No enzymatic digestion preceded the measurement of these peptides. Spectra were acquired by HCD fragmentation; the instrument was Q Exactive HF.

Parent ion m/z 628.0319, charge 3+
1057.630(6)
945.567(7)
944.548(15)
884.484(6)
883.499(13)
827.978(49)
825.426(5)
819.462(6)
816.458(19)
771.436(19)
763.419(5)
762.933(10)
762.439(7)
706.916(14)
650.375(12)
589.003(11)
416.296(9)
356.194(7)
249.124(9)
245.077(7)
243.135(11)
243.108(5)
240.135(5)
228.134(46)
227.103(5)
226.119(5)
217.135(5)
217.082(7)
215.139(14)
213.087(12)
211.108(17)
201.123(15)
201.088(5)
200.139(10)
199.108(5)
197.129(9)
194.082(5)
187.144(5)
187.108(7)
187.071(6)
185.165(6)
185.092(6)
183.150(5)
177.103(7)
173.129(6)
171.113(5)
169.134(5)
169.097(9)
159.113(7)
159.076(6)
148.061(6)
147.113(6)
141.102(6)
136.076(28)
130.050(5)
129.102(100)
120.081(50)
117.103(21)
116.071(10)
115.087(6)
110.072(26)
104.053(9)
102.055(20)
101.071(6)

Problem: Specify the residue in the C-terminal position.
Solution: L/I = leucine or isoleucine.

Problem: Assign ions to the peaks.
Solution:
416.296: y3
816.458: y7
944.548: y8
1057.630: y9
650.375: y11²⁺
706.916: y12²⁺
771.436: y13²⁺
827.978: y14²⁺
228.134: b2
762.439: y13-H2O²⁺
819.462: y14-NH3²⁺
883.499: y15-NH3²⁺
211.108: b2-NH3
200.139: a2
356.194: internal-LNQ
101.071: Imm-Q
102.055: Imm-E

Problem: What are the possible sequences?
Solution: {"VQLELNQIKGEVDRKL": "99%"}